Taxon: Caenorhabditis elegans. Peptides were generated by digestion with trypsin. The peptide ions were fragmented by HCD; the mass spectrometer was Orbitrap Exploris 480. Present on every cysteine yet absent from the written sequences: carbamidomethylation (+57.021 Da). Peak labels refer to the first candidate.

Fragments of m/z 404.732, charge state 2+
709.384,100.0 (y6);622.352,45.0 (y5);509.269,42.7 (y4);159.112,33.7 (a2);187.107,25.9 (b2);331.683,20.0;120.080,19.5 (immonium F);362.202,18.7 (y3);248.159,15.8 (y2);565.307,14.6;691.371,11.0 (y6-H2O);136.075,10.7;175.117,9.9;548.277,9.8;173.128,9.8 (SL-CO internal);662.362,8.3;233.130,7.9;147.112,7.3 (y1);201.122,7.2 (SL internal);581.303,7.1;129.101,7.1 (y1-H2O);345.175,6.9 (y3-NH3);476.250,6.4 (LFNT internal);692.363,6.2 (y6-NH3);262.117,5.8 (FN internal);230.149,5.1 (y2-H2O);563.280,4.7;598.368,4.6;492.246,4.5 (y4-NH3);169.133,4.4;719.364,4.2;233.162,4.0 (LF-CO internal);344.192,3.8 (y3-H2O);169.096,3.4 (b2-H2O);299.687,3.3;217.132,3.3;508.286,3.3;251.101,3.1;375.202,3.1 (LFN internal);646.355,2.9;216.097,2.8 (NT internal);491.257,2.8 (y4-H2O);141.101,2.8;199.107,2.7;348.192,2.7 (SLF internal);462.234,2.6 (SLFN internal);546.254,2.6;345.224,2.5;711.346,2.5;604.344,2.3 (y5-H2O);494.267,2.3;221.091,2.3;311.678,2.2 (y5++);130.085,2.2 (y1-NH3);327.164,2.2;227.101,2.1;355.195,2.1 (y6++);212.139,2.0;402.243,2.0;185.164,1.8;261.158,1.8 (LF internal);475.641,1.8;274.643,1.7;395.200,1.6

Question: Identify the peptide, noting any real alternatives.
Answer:
1. VSLFNTK | near certain

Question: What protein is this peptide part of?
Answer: Kinetochore protein ndc-80 (ndc-80, Q17635), residues 50 to 56.

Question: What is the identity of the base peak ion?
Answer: The signal at m/z 709.384 is annotated y6: the last 6 residues (SLFNTK), charge 1+.